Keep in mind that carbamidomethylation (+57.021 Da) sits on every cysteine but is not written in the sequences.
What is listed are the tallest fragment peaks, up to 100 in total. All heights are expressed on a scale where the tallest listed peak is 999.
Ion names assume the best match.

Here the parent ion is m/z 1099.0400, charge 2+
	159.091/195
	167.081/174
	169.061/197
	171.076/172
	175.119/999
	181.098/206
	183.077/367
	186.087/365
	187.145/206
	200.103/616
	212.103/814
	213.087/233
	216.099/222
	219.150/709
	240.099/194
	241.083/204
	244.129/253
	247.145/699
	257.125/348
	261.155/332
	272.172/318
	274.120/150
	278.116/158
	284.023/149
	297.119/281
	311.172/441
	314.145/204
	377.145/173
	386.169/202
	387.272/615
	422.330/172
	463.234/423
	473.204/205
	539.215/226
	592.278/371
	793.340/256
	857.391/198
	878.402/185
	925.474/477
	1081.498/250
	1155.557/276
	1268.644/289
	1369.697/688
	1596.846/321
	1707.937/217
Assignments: y1+ (175.119), b2+ (216.099), int(QEQ) (386.169), y3+ (387.272), b4+ (473.204), int(PYYD) (539.215), y7+ (925.474), y9+ (1155.557), y10+ (1268.644), y11+ (1369.697), y13+ (1596.846)
Top candidate: TNQEQNITLETPYYDIVR (prob. 99%)
Mods: none
Molecular formula: C96H149N25O34
Explained intensity: 31%
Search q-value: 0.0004
Measured neutral mass: 2196.065 Da
Order taken from the database: T1-N2, Q3-E4, N6-I7, E10-T11, P12-D15, I16-V17

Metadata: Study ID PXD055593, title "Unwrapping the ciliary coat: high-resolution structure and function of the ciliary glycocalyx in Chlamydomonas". The origin of the sample is Chlamydomonas reinhardtii. Protein digestion was performed with trypsin. Which instrument and fragmentation? Q Exactive HF and HCD.